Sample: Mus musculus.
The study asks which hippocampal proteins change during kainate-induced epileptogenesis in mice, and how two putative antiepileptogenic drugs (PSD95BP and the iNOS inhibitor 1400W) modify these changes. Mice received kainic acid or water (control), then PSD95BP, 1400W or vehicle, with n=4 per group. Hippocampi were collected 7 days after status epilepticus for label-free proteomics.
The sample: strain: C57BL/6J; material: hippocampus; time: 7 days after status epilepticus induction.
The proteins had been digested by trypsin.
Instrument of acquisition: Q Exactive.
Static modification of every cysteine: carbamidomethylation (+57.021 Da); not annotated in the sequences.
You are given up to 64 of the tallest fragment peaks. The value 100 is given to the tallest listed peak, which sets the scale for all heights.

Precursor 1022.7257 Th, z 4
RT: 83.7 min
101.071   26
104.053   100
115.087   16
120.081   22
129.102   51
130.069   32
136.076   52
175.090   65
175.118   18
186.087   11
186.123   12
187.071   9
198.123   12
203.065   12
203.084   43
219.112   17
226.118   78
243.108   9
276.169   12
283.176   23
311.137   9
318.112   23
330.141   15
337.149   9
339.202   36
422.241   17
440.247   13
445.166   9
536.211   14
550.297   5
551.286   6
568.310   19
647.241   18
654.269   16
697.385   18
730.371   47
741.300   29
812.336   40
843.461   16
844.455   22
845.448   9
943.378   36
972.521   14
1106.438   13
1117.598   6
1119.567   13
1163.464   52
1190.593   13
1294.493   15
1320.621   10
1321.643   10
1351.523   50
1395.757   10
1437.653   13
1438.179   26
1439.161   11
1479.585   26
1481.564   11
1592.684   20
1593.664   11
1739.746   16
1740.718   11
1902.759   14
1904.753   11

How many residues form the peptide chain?
37 residues long.

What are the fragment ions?
104.05: imm M | 226.12: int(QP) | 175.09: a_2 | 1163.46: y_10 | 136.08: imm Y | 1351.52: y_12 | 203.08: b_2 | 812.34: y_7 | 943.38: y_8 | 339.20: int(PQL) | 741.30: y_6 | 101.07: imm Q | 1479.59: y_13 | 318.11: b_3 | 283.18: int(PGK) | 120.08: imm F | 1592.68: y_14 | 568.31: int(PQLTQ) | 175.12: y_1 | 647.24: b_7 | 219.11: int(AF) | 654.27: y_5 | 1739.75: y_15 | 330.14: int(SGGQ) | 1294.49: y_11 | 440.25: int(PQLT) | 1437.65: y_25++ | 1106.44: y_9 | 276.17: y_2 | 186.12: int(GK) | 198.12: int(QP-CO) | 203.07: int(DS) | 186.09: int(GQ) | 187.07: int(AD) | 243.11: int(GGQ) | 311.14: int(YF)

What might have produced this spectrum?
MADSGGQPQLTQPGKLTEAFKYFLQGMGYMASSCMTR (near certain)

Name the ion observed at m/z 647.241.
m/z 647.241 = b_7; the first 7 residues (MADSGGQ), charge 1+.

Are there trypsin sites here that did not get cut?
Missed after K15 and K21; count 2.